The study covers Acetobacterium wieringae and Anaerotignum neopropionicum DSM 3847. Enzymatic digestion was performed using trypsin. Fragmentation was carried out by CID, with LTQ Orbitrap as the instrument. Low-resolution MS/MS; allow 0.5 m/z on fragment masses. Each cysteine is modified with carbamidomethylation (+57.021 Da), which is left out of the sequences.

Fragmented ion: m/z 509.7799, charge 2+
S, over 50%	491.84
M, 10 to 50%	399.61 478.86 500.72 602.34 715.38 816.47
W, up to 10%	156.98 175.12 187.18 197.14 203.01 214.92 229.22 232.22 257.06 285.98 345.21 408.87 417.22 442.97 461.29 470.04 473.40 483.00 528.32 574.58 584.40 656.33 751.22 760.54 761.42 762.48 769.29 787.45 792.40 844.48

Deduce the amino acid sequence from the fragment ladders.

At charge 2+, a precursor m/z of 509.7799 gives a neutral mass of 1017.545 Da.

y ladder, starting at 19.018 for water plus a proton, read from the C-terminus:
y2 232.22: +213.20 = a gap that could be G + R, or N + V
y3 345.21: +112.99 = L/I
y4 473.40: +128.19 = K/Q
y5 602.34: +128.94 = E
y6 715.38: +113.04 = L/I
y7 816.47: +101.09 = T
MH+ exceeds the last y ion by 202.08, corresponding to a gap that could be A + M, or D + S, or T + T

b series, reading in from the N-terminus, initial value a proton (1.007):
b2 203.01: +202.00 = a gap that could be A + M, or D + S, or T + T
b4 417.22: +214.21 = a gap that could be D + V, or L/I + T
b? 787.45: +370.23 = an unread stretch
b? 844.48: +57.03 = G
Delta mass, final b ion to full peptide (MH+ minus water): 156.06 = R

Combined: [202.00 Da]TLE(K/Q)LGR. These steps give only the mass of each gap. L stands for leucine or isoleucine, which have the same mass.

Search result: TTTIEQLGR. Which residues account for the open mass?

TT accounts for the 202.00 gap (calc. 202.095).
Total: 1017.545 Da calculated, 1017.545 Da from the precursor.

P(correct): 0.99
Fragment assignments:
* 203.01 = b2
* 232.22 = y2
* 345.21 = y3
* 399.61 = y7-H2O++
* 408.87 = y7++
* 417.22 = b4
* 473.40 = y4
* 500.72 = parent-H2O++
* 528.32 = b5-H2O
* 602.34 = y5
* 656.33 = b6-H2O
* 715.38 = y6
* 769.29 = b7-H2O
* 787.45 = b7
* 816.47 = y7
* 844.48 = b8